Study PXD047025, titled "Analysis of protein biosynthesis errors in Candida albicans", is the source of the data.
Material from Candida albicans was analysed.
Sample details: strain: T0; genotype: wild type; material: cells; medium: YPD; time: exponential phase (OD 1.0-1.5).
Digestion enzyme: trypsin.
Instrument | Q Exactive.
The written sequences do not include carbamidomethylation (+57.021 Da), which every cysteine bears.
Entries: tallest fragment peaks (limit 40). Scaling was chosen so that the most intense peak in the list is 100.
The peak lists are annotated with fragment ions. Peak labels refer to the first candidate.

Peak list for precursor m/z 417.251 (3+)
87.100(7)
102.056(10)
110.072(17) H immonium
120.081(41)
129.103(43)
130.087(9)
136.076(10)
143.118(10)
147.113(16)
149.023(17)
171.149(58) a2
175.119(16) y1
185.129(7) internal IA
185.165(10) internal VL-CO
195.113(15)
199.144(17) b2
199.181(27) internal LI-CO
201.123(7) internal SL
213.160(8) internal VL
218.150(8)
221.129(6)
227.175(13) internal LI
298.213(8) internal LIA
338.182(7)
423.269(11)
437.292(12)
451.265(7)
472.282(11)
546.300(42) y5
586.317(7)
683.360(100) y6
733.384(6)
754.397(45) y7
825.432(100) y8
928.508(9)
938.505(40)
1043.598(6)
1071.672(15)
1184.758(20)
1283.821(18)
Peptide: VVLIAAHGNSLR, probability 99%
Modifications: none; Monoisotopic mass: 1248.7303 Da; Bond coverage: 6 of 11; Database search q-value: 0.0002; Protein: Phosphoglycerate mutase (GPM1, P82612); Protein positions: 176-187; Precursor neutral mass: 1248.731 Da